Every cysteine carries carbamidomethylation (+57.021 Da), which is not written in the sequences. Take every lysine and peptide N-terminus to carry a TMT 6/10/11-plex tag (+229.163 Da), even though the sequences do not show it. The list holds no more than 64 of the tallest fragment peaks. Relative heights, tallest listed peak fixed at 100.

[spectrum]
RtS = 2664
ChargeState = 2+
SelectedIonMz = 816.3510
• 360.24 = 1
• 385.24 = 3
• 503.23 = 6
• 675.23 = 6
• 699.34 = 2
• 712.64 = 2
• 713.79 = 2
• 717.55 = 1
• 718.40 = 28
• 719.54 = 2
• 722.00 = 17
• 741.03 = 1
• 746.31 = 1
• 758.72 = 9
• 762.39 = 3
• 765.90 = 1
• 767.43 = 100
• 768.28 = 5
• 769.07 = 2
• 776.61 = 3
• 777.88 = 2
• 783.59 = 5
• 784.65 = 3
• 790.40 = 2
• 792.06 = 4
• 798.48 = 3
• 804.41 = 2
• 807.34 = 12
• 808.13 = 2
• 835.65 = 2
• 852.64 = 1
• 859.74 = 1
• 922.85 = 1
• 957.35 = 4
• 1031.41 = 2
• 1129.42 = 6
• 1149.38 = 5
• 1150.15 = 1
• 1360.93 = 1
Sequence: ASDGDSGTCS(+79.97)PLR (weak); ASDGDS(+79.97)GTCSPLR (very weak); ASDGDSGT(+79.97)CSPLR (very weak)
Measured neutral mass: 1630.687 Da
Fragment annotation for the first candidate: 767.43 parent-H3PO4++, 807.34 parent-H2O++, 503.23 b3, 1129.42 y10, 675.23 b5, 1149.38 b10-H3PO4, 957.35 y8, 762.39 b6, 385.24 y3, 1031.41 y10-H3PO4, 360.24 a2

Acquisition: Sampled organism(s): Mus musculus. Sample conditions: material: striatum; treatment: L-DOPA; extract: phosphopeptide enrichment (Fe-NTA). The proteins were cleaved with trypsin. Setup: Orbitrap Fusion, CID. Fragment masses are of low resolution, good to about 0.5 m/z.